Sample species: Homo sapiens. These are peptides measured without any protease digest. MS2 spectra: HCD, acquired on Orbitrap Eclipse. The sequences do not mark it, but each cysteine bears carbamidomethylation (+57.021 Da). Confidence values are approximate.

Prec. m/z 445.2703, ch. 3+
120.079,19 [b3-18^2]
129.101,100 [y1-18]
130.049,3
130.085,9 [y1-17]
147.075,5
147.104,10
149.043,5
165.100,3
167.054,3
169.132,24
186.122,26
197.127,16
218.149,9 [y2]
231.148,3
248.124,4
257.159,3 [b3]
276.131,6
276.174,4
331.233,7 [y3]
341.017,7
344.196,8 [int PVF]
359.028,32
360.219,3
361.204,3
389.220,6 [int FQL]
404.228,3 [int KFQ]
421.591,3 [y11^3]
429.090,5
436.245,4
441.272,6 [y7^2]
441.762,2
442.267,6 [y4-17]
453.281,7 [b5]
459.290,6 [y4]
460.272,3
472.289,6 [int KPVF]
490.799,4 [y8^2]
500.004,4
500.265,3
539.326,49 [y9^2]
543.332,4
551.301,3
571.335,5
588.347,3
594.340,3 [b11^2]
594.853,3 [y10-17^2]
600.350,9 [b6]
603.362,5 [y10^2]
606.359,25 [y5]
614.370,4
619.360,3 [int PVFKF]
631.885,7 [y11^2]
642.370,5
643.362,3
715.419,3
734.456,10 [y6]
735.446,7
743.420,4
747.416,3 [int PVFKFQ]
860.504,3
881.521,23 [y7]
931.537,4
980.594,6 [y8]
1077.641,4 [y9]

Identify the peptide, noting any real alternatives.
1. AGKPVFKFQLAK (very strong, 99%)